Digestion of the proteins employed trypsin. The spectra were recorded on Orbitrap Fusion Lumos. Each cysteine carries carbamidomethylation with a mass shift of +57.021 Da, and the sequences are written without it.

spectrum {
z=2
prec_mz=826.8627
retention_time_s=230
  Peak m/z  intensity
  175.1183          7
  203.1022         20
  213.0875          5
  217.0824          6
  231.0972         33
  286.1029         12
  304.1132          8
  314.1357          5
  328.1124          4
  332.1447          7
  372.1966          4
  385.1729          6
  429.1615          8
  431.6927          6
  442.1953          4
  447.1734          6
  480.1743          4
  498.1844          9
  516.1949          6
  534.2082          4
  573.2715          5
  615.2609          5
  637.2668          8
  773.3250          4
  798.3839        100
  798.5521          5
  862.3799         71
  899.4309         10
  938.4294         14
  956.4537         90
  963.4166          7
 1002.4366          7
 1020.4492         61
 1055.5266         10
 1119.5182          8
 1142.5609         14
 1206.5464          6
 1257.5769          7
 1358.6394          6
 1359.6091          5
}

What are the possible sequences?
TETDSVGTPQSNGGM[+15.9949]R 99%

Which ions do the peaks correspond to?
175.1183: y1 +R, 637.2668: y6, 862.3799: y8 +PQ, 431.6927: y8 2+, 963.4166: y9 +T, 1020.4492: y10 +G, 1119.5182: y11 +V, 1206.5464: y12 +S, 231.0972: b2 +TE, 332.1447: b3 +T, 447.1734: b4 +D, 534.2082: b5 +S, 372.1966: y4-CH4SO, 573.2715: y6-CH4SO, 798.3839: y8-CH4SO, 899.4309: y9-CH4SO, 956.4537: y10-CH4SO, 1002.4366: y10-H2O, 1257.5769: y13-CH4SO, 213.0875: b2-H2O, 314.1357: b3-H2O, 429.1615: b4-H2O, 516.1949: b5-H2O, 615.2609: b6-H2O, 773.3250: b8-H2O, 203.1022: a2, 217.0824: int(TD), 286.1029: int(TDS-H2O), 304.1132: int(TDS)

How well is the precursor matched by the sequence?
The m/z should be 826.8627 in theory, so the error is 0.0 ppm.

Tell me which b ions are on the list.
b2, b3, b4 and b5.

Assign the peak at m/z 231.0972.
Ion: b2. m/z: 231.0972. Corresponds to the first 2 residues (TE), charge 1+.